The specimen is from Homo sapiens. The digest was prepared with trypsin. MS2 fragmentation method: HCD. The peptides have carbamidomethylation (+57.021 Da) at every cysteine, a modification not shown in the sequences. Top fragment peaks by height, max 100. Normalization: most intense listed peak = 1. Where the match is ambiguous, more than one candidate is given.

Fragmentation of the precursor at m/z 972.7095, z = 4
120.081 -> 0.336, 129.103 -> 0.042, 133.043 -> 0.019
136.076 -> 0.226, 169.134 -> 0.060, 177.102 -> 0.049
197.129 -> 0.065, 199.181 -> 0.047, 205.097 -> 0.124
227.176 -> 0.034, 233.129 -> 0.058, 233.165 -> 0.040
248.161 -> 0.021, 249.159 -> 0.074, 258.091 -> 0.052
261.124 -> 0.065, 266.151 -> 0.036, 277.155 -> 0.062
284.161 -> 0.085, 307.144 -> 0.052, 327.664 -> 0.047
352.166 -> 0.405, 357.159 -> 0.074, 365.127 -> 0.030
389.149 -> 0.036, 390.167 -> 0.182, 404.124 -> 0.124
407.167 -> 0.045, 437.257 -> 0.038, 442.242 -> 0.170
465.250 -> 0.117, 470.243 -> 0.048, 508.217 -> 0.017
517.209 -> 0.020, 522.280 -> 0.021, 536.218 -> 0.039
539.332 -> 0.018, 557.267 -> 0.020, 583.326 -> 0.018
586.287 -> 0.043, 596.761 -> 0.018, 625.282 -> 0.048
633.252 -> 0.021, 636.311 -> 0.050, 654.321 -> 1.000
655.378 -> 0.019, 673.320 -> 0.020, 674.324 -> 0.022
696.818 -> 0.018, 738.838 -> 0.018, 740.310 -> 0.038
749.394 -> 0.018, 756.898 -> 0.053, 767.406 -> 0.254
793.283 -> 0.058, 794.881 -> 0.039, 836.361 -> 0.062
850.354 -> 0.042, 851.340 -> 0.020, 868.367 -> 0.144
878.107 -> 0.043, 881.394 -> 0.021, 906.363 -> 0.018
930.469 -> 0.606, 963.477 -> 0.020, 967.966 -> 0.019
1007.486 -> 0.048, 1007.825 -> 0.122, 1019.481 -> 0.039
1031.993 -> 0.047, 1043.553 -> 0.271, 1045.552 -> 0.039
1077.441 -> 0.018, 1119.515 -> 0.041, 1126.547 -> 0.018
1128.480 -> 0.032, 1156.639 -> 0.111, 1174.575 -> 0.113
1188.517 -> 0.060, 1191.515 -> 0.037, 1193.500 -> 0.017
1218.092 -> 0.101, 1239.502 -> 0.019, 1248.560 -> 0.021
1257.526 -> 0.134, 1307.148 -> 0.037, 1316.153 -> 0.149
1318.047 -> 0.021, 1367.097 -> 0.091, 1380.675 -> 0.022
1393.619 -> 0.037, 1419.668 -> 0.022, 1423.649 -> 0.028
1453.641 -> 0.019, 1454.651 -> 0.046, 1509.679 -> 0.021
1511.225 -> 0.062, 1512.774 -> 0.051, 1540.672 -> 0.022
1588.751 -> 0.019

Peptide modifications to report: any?
Modifications to report: none.

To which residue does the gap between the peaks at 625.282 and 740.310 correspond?
The gap is 115.028, which matches aspartate (D), residue mass 115.027.

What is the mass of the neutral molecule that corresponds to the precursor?
Subtract 1.00728 from the m/z and multiply the result by 4: 3886.809 Da.

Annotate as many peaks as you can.
- y2, 248.161
- y4, 442.242
- y5, 557.267
- y6, 654.321
- y6^2+, 327.664
- y7, 767.406
- y8, 930.469
- y9, 1043.553
- y9^2+, 522.280
- y10, 1156.639
- y13^2+, 756.898
- y20^2+, 1174.575
- y21^2+, 1218.092
- y23^2+, 1316.153
- y24^2+, 1380.675
- y26^3+, 1007.486
- b2, 205.097
- b3, 352.166
- b4, 465.250
- b5, 625.282
- b6, 740.310
- b7, 868.367
- b9, 1128.480
- b10, 1257.526
- b12, 1453.641
- b13, 1540.672
- b20^2+, 1188.517
- y1-18, 129.103
- y6-18, 636.311
- y7-18, 749.394
- y23-18^2+, 1307.148
- b7-18, 850.354
- b7-17, 851.340
- a2, 177.102
- a4, 437.257
- int PV-28, 169.134
- int PV, 197.129
- int LI-28, 199.181
- int LI, 227.176
- int PY-28, 233.129
- int IY-28, 249.159
- int PC, 258.091
- int PY, 261.124
- int PVS-18, 266.151
- int IY, 277.155
- int PVS, 284.161
- int PCV, 357.159
- int ICD, 389.149
- int PYE, 390.167
- int CDQ, 404.124
- int PDGH, 407.167
- int PCVL, 470.243
- int PDGHT, 508.217
- int ICDQ, 517.209
- int FICD, 536.218
- int PCVLI, 583.326
- int PYEPV, 586.287
- int PYEPVS, 673.320
- immonium F, 120.081
- immonium C(cam), 133.043
- immonium Y, 136.076
- y26^3+ 13C, 1007.825

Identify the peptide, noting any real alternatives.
{"GFFICDQPYEPVSPYSCKEAPCVLIYIPDGHTK": "confident"}